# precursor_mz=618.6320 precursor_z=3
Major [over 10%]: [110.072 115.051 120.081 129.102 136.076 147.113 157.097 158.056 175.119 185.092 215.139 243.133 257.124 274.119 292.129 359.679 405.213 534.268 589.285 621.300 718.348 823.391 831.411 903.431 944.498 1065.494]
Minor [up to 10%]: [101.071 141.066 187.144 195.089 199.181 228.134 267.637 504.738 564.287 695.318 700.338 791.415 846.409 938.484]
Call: [+43.0058]-NVLGHMQQGGAPSPFDR
P(correct): 0.99
Theoretical neutral mass: 1852.8639 Da
Precursor error: +5.6 ppm
Matched intensity: 68%
Backbone bonds with an ion: 11 of 16
Protein: ATP-dependent 6-phosphofructokinase, platelet type (PFKP, Q01813)
Position in protein: 667-683
Protein's organism: Homo sapiens
Precursor neutral mass: 1852.874 Da
Residues whose order the peaks leave open: L3-H5, M6-Q7, P14-D16
Fragment annotation: 101.07 is immonium Q, 110.07 is immonium H, 115.05 is int GG, 120.08 is immonium F, 157.10 is int PS-CO, 158.06 is b1, 175.12 is y1, 185.09 is int PS, 195.09 is int GH, 257.12 is b2, 267.64 is y4²⁺, 359.68 is y6²⁺, 504.74 is b9²⁺, 534.27 is y4, 564.29 is b5, 621.30 is y5, 700.34 is y6-H2O, 718.35 is y6, 823.39 is b7, 846.41 is y8, 903.43 is y9, 1065.49 is b10

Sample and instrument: Source organism: Homo sapiens. Recorded for this sample: material: cell line; strain: SNU119. Protease used: trypsin. Fragmented by HCD.